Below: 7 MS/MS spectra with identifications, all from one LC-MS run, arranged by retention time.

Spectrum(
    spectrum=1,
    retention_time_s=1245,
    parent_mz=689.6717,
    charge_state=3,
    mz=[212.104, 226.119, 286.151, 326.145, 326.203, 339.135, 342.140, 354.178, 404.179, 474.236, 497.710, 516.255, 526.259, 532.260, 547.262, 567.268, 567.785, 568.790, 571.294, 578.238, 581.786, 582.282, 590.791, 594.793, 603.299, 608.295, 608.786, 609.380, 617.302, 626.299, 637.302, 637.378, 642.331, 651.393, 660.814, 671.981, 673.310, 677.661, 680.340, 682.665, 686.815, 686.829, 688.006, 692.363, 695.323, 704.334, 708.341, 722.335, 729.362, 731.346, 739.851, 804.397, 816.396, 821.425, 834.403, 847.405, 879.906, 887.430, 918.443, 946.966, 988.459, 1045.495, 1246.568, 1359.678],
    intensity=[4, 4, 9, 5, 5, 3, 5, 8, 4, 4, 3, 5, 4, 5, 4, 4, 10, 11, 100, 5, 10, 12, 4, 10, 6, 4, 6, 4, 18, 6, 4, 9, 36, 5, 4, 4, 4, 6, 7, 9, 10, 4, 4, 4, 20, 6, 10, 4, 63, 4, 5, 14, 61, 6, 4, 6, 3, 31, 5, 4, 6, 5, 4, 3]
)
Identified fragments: {"474.236": "y4", "571.294": "y5 +P", "286.151": "y5(2+)", "642.331": "y6 +A", "729.362": "y7 +S", "816.396": "y8 +S", "887.430": "y9 +A", "1045.495": "y11 +GT", "1246.568": "y14 +GGS", "680.340": "y15(2+) +I", "708.341": "b7", "821.425": "b8 +I", "590.791": "b13(2+)", "626.299": "b14(2+) +A", "326.145": "b4-H2O", "578.238": "b6-NH3", "804.397": "b8-NH3", "918.443": "b10-NH3", "581.786": "b13-H2O(2+)", "582.282": "b13-NH3(2+)", "617.302": "b14-H2O(2+)", "660.814": "b15-H2O(2+)", "704.334": "b16-H2O(2+)", "739.851": "b17-H2O(2+)", "212.104": "PN internal"}
Peptide: QSGANHIIGGSGTASSAPNNAR
How sure: very likely, 90%
PTMs: none; Calculated monoisotopic mass: 2065.9889 Da; Share of listed intensity explained: 66%; Backbone bonds with an ion: 9 of 21; Species: Arabidopsis thaliana

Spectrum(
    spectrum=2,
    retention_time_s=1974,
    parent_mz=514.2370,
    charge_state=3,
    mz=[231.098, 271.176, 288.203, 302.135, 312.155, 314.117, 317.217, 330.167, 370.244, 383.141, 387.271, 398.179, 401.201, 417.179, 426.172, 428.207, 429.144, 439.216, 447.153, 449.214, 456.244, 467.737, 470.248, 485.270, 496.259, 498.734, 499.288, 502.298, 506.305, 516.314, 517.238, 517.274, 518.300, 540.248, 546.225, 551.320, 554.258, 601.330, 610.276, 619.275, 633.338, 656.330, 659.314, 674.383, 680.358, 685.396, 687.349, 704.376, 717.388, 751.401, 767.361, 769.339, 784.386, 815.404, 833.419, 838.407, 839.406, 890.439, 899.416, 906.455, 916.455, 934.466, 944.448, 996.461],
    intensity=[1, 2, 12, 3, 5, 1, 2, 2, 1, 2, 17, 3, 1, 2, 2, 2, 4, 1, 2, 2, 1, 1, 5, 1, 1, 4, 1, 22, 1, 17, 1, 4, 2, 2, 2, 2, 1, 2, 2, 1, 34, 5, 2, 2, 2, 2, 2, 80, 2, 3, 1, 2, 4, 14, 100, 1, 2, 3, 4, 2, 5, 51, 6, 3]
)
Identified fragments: {"470.248": "y4", "656.330": "y5 +W", "784.386": "y6 +Q", "899.416": "y7 +D", "996.461": "y8 +P", "498.734": "y8(2+)", "767.361": "y6-NH3", "540.248": "y9-H2O(2+)", "426.172": "b4-H2O"}
Peptide: EAGWTPDQWGHTR
How sure: very likely, 90%
PTMs: none; Calculated monoisotopic mass: 1539.6855 Da; Share of listed intensity explained: 6%; Backbone bonds with an ion: 5 of 12

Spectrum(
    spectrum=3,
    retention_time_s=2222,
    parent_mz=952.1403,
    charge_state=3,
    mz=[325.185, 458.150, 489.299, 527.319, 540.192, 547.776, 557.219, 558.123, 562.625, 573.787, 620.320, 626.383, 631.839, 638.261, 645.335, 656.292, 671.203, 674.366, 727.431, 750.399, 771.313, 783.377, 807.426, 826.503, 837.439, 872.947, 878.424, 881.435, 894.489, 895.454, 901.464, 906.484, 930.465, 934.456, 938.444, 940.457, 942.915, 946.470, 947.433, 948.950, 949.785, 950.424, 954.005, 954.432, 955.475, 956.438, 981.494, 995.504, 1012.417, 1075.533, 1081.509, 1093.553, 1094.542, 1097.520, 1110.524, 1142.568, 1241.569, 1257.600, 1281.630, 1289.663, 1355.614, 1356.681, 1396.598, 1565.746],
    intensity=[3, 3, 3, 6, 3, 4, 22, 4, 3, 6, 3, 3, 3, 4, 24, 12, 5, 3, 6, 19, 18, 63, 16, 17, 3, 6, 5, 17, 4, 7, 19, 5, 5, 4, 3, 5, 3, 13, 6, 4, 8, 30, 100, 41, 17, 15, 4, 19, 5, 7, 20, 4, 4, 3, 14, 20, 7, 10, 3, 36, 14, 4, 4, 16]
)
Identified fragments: {"489.299": "y5", "750.399": "y8 +SSS", "837.439": "y9 +S", "995.504": "y11 +TG", "1110.524": "y12 +D", "1241.569": "y13 +M", "1355.614": "y14 +N", "1565.746": "y16 +PI", "783.377": "y16(2+)", "881.435": "y18(2+) +PV", "1093.553": "b10", "1289.663": "b12 +PV", "645.335": "b12(2+)", "807.426": "b15(2+) +PIN", "872.947": "b16(2+) +M", "930.465": "b17(2+) +D", "1075.533": "b10-H2O", "946.470": "prec-NH3(3+)", "325.185": "PIN internal"}
Peptide: LFAIHHDSATPVPINMDTGSSSSGITAK
How sure: very likely, 90%
PTMs: none; Calculated monoisotopic mass: 2853.3967 Da; Share of listed intensity explained: 38%; Backbone bonds with an ion: 9 of 27

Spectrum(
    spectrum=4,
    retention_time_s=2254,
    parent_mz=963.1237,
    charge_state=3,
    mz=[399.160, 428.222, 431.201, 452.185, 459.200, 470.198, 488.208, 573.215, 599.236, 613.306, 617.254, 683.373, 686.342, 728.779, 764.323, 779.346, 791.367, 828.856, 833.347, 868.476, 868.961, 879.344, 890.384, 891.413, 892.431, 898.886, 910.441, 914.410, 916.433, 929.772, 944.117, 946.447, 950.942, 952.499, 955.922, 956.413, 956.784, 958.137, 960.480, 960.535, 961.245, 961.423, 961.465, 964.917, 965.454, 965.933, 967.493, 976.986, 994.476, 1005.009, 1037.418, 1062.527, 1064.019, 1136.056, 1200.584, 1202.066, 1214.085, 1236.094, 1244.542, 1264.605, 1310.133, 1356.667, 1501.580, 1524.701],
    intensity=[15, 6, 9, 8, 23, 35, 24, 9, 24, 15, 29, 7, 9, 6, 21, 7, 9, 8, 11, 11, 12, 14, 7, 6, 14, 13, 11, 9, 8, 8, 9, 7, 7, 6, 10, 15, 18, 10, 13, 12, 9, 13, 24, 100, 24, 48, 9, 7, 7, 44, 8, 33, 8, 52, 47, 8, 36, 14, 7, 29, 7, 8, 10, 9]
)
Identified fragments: {"613.306": "y10(2+)", "868.476": "y15(2+)", "1005.009": "y18(2+) +GTD", "1062.527": "y19(2+) +D", "1136.056": "y20(2+) +F", "1200.584": "y21(2+) +E", "1236.094": "y22(2+) +A", "1264.605": "y23(2+) +G", "488.208": "b7", "617.254": "b8 +E", "764.323": "b9 +F", "879.344": "b10 +D", "1037.418": "b12 +GT", "950.942": "b20(2+)", "967.493": "y17-H2O(2+)", "399.160": "b6-H2O", "470.198": "b7-H2O", "599.236": "b8-H2O", "891.413": "b19-H2O(2+)"}
Peptide: TGGGSGAEFDGTDLIGNIHTEHLM(ox)NTVK
How sure: very likely, 90%
PTMs: oxidation on M24; Calculated monoisotopic mass: 2886.3454 Da; Share of listed intensity explained: 41%; Backbone bonds with an ion: 10 of 27

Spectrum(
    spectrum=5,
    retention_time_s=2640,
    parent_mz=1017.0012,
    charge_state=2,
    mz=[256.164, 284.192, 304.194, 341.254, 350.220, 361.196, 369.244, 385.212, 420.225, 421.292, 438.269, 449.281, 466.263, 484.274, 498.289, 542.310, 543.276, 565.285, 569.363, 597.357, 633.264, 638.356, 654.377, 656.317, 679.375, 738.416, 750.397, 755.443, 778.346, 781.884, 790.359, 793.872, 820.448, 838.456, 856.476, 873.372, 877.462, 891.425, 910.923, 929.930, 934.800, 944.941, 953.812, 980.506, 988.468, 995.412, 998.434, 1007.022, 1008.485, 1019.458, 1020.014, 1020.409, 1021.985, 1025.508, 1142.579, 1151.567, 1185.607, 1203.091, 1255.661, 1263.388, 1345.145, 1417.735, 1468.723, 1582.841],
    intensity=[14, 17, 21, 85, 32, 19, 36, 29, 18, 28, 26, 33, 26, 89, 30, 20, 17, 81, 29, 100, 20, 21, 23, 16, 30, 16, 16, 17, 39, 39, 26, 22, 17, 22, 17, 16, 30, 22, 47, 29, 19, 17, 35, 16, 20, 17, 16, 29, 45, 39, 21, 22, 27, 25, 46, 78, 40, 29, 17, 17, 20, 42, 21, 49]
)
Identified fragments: {"361.196": "y2 +WR", "565.285": "y4 +GF", "820.448": "y7 +AAI", "877.462": "y8 +G", "1142.579": "y10 +QH", "1255.661": "y11 +I", "781.884": "y13(2+) +C(cam)F", "910.923": "y15(2+) +EE", "778.346": "b6", "891.425": "b7 +I", "1468.723": "b13", "1008.485": "prec-NH3(2+)", "256.164": "AAI internal"}
Peptide: VIEEC(cam)FIQHGAAIGFWR
How sure: very likely, 90%
PTMs: carbamidomethylation on C5; Calculated monoisotopic mass: 2031.9989 Da; Share of listed intensity explained: 23%; Backbone bonds with an ion: 8 of 16

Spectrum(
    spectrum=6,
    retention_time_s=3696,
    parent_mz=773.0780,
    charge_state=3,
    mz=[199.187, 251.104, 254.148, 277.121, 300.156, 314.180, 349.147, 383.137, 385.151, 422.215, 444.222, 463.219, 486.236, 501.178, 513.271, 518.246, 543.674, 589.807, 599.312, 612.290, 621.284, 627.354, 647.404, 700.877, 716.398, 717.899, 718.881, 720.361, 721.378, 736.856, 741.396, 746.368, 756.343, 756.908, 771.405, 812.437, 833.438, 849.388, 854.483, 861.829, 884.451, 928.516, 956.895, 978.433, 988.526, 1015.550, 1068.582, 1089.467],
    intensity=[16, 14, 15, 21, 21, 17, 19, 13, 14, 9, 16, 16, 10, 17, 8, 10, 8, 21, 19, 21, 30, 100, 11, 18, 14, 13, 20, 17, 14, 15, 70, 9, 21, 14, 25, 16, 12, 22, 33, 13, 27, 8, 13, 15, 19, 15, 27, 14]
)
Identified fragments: {"627.354": "y5", "314.180": "y5(2+)", "741.396": "y6 +N", "854.483": "y7 +I", "1068.582": "y9 +DV", "1015.550": "b10", "513.271": "y4-NH3", "884.451": "b9-H2O", "463.219": "LYAD internal"}
Peptide: EMASVLLSALYADVINPNQIR
How sure: very likely, 90%
PTMs: none; Calculated monoisotopic mass: 2316.2148 Da; Share of listed intensity explained: 34%; Backbone bonds with an ion: 5 of 20

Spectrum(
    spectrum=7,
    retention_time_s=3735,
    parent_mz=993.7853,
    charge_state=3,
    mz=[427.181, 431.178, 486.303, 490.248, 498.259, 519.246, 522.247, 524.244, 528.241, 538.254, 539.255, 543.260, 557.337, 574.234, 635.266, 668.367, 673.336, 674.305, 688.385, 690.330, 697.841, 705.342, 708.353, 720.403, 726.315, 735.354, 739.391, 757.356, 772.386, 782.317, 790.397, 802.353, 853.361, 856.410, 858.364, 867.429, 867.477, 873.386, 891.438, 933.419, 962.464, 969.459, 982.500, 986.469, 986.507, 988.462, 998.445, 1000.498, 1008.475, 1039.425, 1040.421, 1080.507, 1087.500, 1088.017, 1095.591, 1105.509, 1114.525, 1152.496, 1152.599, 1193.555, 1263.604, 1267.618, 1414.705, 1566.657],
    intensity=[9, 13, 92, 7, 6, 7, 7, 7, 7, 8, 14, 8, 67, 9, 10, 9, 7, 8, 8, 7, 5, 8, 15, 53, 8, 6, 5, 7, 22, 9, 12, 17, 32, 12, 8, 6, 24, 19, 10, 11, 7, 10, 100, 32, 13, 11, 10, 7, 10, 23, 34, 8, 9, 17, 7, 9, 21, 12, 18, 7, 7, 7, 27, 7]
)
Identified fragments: {"538.254": "y4", "782.317": "y6 +DE", "853.361": "y7 +A", "427.181": "y7(2+)", "1039.425": "y9 +GE", "1152.496": "y10 +L", "726.315": "y13(2+) +GNQ", "1566.657": "y14 +D", "933.419": "y16(2+) +WL", "431.178": "b4", "802.353": "b7 +IEE", "873.386": "b8 +A", "986.469": "b9 +I", "1114.525": "b10 +Q", "1080.507": "y19-H2O(2+)", "543.260": "QWLD internal"}
Peptide: VEDSIEEAIQWLDGNQLGEADEFEDK
How sure: very likely, 90%
PTMs: none; Calculated monoisotopic mass: 2978.3305 Da; Share of listed intensity explained: 23%; Backbone bonds with an ion: 12 of 25; Species: Arabidopsis thaliana
Another precursor seems to contribute: TLSSTAQTTIEIDSLFDGIDFYAPITR (3+), giving y4 486.303, b5 490.248, y6 720.403, b8 790.397, y7 867.477, b9 891.438, y8 982.500, y9 1095.591, y10 1152.599, y12 1414.705

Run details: The biological material was derived from Arabidopsis thaliana. GS-tagged KNL2 was affinity-purified on IgG magnetic beads from PSB-D cell extracts, separated by SDS-PAGE, and the gel lanes were sliced and digested in-gel with trypsin. Peptides were run on a C18 nanoLC coupled to a maXis plus UHR-QTOF with DDA and CID. Conditions of this sample: extract: IgG bead affinity purification, in-gel tryptic digest. The enzyme used for digestion was trypsin. MS instrument: maXis.